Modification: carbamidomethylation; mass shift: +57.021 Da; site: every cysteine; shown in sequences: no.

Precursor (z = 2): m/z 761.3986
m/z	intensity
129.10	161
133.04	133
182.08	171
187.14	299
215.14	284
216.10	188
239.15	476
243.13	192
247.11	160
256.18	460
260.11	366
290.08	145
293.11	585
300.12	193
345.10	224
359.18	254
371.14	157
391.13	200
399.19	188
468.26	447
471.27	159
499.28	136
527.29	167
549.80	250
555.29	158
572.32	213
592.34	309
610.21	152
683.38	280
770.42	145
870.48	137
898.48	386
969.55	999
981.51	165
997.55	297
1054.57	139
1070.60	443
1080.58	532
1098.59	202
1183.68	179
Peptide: VRPDSKSQVTIEY
Confidence in the match: 99%
Modified residues: none
Monoisotopic mass: 1520.7835 Da
Error: -0.5 ppm
Backbone bonds with an ion: 9 of 12
Organism: Caenorhabditis elegans
Precursor neutral mass: 1520.783 Da
Fragment assignments:
mz,ion
182.08,y1
187.14,int(TI-CO)
215.14,int(TI)
216.10,int(SQ)
239.15,b2-NH3
243.13,int(IE)
256.18,b2
293.11,y2-H2O
300.12,int(PDS)
468.26,b4
499.28,b9²⁺
549.80,b10²⁺
555.29,b5
683.38,b6
770.42,b7
870.48,a8
898.48,b8
969.55,a9
997.55,b9
1070.60,a10
1080.58,b10-H2O
1098.59,b10

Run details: Sample origin: Caenorhabditis elegans. The study asks whether the disordered C-terminal domain of the synaptonemal complex protein SYP-4 carries phosphorylation sites that regulate meiotic crossovers in C. elegans. HA-tagged SYP-4 was immunoprecipitated from meiotic nuclei of synchronised young adults (three biological replicates; two trypsin-digested, one chymotrypsin-digested) and analysed for phosphosites. There are no treatment or genotype comparisons. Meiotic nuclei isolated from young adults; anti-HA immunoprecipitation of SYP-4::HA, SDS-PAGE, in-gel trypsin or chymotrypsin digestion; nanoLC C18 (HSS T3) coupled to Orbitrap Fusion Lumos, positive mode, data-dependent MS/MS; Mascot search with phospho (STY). Sample details: strain: syp-4::ha(ie29); gfp::cosa-1(meIs8); genotype: HA-tagged SYP-4, GFP-tagged COSA-1; material: meiotic nuclei from germline; time: young adult (48 hours after L1); medium: peptone-enriched nematode growth medium with E. coli OP50; treatment: bait: anti-HA antibody (SYP-4::HA); extract: anti-HA immunoprecipitation, in-gel digestion. Proteolysis: chymotrypsin.